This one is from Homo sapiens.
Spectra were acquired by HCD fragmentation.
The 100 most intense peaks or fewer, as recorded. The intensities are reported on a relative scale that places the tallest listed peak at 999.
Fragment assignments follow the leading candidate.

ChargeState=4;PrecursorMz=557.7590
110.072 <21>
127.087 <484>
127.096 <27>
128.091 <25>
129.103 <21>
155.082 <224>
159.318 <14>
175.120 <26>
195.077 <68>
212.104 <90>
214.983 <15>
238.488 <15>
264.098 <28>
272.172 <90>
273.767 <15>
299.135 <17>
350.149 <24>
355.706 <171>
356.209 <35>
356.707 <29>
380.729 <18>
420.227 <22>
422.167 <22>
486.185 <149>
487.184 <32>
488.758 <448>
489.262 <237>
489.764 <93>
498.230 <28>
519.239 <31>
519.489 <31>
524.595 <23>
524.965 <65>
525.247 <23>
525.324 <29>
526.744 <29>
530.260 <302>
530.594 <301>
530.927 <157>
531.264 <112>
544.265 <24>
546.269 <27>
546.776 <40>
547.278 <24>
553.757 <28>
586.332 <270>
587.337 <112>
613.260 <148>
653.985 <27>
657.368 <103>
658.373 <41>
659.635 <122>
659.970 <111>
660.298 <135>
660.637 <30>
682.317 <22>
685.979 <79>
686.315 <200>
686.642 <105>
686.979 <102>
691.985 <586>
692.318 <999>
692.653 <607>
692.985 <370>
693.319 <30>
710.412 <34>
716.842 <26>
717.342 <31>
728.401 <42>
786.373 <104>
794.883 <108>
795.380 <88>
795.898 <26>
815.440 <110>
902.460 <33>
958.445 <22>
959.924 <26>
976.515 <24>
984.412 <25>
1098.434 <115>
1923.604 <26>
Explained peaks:
mz,ion
175.120,y1
272.172,y2
525.324,y4
710.412,y6
355.706,y6(2+)
420.227,y7(2+)
976.515,y8
488.758,y8(2+)
546.269,y9(2+)
794.883,y13(2+)
530.260,y13(3+)
659.635,y17(3+)
691.985,y18(3+)
519.239,y18(4+)
155.082,b2
786.373,y13-17(2+)
127.087,a2
486.185,PGSED internal
498.230,DPER internal
613.260,PERDD internal
110.072,imm H
128.091,a2 M+1
356.209,y6(2+) M+1
356.707,y6(2+) M+2
487.184,PGSED internal M+1
489.262,y8(2+) M+1
489.764,y8(2+) M+2
519.489,y18(4+) M+1
530.594,y13(3+) M+1
530.927,y13(3+) M+2
531.264,y13(3+) M+3
659.970,y17(3+) M+1
660.298,y17(3+) M+2
660.637,y17(3+) M+3
692.318,y18(3+) M+1
692.653,y18(3+) M+2
692.985,y18(3+) M+3
795.380,y13(2+) M+1
Rank 1: GPPGSEDPERDDHEGQPRPR (near certain)
Formula: C90H138N32O35
Theoretical neutral mass: 2227.0002 Da
Explained intensity: 75%
Backbone bonds with an ion: 10 of 19
Taxon: Homo sapiens
Neutral mass: 2227.007 Da
Residues the ladder does not order: G1-P2, G4-D7, P8-D11, G15-Q16, P17-R18